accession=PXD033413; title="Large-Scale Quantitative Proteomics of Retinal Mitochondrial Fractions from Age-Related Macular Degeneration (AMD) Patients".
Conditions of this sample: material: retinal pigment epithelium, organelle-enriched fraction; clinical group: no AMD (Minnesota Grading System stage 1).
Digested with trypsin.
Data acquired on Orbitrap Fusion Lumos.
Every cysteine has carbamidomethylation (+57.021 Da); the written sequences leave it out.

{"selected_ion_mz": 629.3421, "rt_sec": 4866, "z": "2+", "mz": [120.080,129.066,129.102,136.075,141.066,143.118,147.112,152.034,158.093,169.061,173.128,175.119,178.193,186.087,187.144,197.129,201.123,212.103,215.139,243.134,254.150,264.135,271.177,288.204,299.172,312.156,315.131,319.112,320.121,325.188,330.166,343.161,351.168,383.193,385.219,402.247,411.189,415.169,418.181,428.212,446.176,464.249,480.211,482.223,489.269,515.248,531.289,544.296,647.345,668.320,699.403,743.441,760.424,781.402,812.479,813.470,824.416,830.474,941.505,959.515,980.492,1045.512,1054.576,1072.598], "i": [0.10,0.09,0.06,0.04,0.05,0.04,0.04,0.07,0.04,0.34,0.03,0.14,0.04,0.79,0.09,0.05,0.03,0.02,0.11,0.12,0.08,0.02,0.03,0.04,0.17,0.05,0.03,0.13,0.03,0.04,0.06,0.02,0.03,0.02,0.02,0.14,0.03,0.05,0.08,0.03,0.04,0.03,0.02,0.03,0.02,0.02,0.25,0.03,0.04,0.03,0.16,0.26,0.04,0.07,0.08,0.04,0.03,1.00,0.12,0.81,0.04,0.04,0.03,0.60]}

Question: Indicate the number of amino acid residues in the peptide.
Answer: The peptide has 11 residues.

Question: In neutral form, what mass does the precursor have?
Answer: A neutral mass of 1256.670 Da follows from (m/z − 1.00728) × 2.

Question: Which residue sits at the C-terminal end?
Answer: R, that is, arginine.

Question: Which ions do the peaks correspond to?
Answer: 158.09 = a2 | 169.06 = b2-NH3 | 173.13 = int. SI-CO | 175.12 = y1 | 186.09 = b2 | 201.12 = int. SI | 215.14 = int. LE-CO | 243.13 = int. LE | 271.18 = a3 | 288.20 = y2 | 299.17 = b3 | 312.16 = int. LES-H2O | 330.17 = int. LES | 343.16 = int. VEN | 385.22 = y3-NH3 | 402.25 = y3 | 411.19 = b4-NH3 | 428.21 = b4 | 515.25 = b5 | 531.29 = y4 | 743.44 = y6 | 830.47 = y7 | 941.51 = y8-H2O | 959.52 = y8 | 1072.60 = y9

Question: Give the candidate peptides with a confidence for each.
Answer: GQLESIVENIR
How sure: 99%
Also possible: n/a

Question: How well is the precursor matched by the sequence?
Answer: The m/z should be 629.3435 in theory, so the error is -2.2 ppm.

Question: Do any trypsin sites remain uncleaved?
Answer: Count: 0.